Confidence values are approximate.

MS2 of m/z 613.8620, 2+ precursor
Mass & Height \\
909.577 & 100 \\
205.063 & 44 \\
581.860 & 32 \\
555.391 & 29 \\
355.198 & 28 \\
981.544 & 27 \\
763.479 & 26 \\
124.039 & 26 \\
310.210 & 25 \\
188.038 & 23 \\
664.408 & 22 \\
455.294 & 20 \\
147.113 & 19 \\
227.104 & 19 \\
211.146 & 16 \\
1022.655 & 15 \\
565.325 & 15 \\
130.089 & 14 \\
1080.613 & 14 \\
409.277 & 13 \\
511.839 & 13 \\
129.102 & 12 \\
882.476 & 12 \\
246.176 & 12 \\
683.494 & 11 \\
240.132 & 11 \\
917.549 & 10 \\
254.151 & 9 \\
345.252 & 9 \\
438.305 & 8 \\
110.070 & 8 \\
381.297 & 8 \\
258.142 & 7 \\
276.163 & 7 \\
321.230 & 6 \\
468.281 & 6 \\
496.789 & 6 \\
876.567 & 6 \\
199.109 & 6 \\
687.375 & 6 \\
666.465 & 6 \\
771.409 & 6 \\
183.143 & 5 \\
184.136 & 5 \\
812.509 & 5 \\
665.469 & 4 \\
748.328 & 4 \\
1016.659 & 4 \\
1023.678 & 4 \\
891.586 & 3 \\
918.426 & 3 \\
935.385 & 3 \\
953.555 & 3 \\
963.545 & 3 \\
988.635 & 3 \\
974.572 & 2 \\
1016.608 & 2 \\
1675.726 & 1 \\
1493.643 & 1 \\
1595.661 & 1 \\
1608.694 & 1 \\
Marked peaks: y1-18 (129.102), y1-17 (130.089), y1 (147.113), internal-PE-28 (199.109), b2 (205.063), internal-LP (211.146), internal-PE (227.104), y2 (246.176), b3-64 (254.151), y3 (345.252), internal-PEK (355.198), internal-KPIV (438.305), y8^2+ (455.294), internal-LPEK (468.281), y9^2+ (511.839), y5 (555.391), prec-64^2+ (581.860), y6-17 (666.465), y6 (683.494), y7 (812.509), b8 (882.476), y8 (909.577), b9-64 (917.549), a9 (953.555), b9-18 (963.545), b9 (981.544), b10-64 (1016.608), y9 (1022.655), b10 (1080.613)
Likeliest peptide: GM(+15.99)LPEKPIVVK
Probability: 99%
Molecular formula: C56H99N13O15S
Precursor mass error: -0.8 ppm
Explained intensity: 65%
Cleavages seen: 8 of 10
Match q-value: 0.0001

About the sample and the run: The study asks how after-ripening, which reduces grain dormancy, changes phosphosignaling in barley embryos during water imbibition. Freshly harvested and after-ripened half-grains were imbibed for 0, 1, 3 and 10 h, and the phosphoproteomes of the dissected embryos were compared. Sample conditions: organism: Hordeum vulgare; strain: Golden Promise; material: embryo; extract: phosphopeptide enrichment (HAMMOC, titania). Protein digestion was performed with trypsin. Spectrometer: TripleTOF 5600.